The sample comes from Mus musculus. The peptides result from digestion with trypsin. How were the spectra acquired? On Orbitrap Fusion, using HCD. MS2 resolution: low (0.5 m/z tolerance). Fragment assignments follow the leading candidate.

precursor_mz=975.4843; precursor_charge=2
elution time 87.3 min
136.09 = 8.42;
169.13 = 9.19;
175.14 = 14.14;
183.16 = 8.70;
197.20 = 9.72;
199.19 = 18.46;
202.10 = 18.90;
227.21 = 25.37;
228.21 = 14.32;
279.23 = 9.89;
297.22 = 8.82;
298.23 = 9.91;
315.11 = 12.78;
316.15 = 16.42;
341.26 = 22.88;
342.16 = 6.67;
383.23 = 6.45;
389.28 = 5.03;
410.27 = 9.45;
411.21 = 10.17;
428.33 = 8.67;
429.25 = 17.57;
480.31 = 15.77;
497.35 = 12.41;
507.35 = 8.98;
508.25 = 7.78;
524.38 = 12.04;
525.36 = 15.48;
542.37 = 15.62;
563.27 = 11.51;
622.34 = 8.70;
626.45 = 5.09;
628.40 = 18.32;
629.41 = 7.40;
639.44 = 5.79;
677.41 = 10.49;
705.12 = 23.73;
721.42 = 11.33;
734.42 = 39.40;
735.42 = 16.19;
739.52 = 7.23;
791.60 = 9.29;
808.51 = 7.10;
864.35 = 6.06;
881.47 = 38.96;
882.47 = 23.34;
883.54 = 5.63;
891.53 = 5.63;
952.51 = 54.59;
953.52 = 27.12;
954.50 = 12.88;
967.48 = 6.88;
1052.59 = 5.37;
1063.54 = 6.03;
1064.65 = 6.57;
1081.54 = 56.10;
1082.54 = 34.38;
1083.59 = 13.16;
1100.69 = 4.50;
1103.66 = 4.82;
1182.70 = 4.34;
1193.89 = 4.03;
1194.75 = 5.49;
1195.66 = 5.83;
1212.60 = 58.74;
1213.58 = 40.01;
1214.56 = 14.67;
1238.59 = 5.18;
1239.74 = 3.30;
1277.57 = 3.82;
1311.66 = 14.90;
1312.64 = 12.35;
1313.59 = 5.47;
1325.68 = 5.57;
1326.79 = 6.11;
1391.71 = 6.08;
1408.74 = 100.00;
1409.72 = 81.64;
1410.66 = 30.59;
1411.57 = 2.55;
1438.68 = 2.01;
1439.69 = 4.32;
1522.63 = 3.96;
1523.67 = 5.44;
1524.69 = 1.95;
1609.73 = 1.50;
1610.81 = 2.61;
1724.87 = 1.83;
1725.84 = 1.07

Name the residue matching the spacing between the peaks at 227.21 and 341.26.
Difference 114.05, in line with asparagine (N) (residue mass 114.04).

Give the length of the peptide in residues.
18 residues in total.

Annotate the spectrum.
175.14: y1 | 389.28: y3 | 563.27: y5 | 677.41: y6 | 734.42: y7 | 881.47: y8 | 952.51: y9 | 1081.54: y10 | 1212.60: y11 | 1311.66: y12 | 1408.74: y13 | 705.12: y13++ | 1522.63: y14 | 1609.73: y15 | 227.21: b2 | 341.26: b3 | 428.33: b4 | 542.37: b5 | 639.44: b6 | 864.35: y8-NH3 | 1063.54: y10-H2O | 1064.65: y10-NH3 | 1195.66: y11-NH3 | 1391.71: y13-NH3 | 410.27: b4-H2O | 411.21: b4-NH3 | 524.38: b5-H2O | 525.36: b5-NH3 | 622.34: b6-NH3 | 721.42: b7-NH3 | 1052.59: b10-NH3 | 199.19: a2 | 735.42: y7 isotope | 882.47: y8 isotope | 953.52: y9 isotope | 1082.54: y10 isotope | 1213.58: y11 isotope | 1312.64: y12 isotope | 1409.72: y13 isotope

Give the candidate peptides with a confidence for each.
1. ILNSNPVMEAFGNACTLR (very high)

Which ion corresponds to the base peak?
The peak at m/z 1408.74 is y13: the last 13 residues (PVMEAFGNACTLR), charge 1+.